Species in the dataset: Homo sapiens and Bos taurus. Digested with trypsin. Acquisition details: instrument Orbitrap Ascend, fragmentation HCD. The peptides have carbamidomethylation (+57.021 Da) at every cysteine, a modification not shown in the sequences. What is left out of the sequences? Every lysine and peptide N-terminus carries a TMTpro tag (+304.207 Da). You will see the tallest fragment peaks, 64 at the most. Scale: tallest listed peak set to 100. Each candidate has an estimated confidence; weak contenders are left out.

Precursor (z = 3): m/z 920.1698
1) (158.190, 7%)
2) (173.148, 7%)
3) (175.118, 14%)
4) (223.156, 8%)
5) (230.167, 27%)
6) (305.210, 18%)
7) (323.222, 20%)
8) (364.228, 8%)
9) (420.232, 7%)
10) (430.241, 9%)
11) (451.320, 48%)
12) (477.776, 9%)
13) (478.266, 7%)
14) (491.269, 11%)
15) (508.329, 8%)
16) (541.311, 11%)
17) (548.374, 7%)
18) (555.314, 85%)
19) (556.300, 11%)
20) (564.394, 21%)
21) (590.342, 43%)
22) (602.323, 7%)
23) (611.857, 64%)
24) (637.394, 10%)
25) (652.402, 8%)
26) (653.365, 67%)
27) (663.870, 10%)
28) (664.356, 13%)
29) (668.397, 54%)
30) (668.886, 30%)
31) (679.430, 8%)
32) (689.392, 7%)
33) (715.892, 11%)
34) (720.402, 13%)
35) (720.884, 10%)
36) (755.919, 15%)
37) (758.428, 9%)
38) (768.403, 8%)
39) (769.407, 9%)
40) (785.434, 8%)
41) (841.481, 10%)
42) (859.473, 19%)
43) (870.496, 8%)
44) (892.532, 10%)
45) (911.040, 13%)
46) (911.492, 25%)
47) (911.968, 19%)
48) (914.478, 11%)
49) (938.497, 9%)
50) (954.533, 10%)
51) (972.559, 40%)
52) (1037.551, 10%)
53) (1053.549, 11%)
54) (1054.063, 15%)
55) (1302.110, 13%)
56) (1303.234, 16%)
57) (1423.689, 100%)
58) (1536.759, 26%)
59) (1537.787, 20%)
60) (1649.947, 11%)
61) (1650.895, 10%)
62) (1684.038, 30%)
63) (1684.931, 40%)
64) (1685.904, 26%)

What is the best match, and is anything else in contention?
DAVPATLHLLPCEVAVDGPAPVGR (prob. 0.90)

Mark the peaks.
mz,ion
175.118,y1+
653.365,y7+
768.403,y8+
938.497,y10+
1037.551,y11+
1423.689,y14+
1536.759,y15+
420.232,b1+
491.269,b2+
590.342,b3+
758.428,b5+
859.473,b6+
972.559,b7+
555.314,b8++
611.857,b9++
668.397,b10++
1053.549,b17++
841.481,b6-H2O+
954.533,b7-H2O+
914.478,parent-NH3+++
364.228,internal LHL
305.210,whole tag

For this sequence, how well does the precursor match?
By calculation the m/z is 920.1676, which means an error of +2.4 ppm.

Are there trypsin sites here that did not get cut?
Zero missed sites.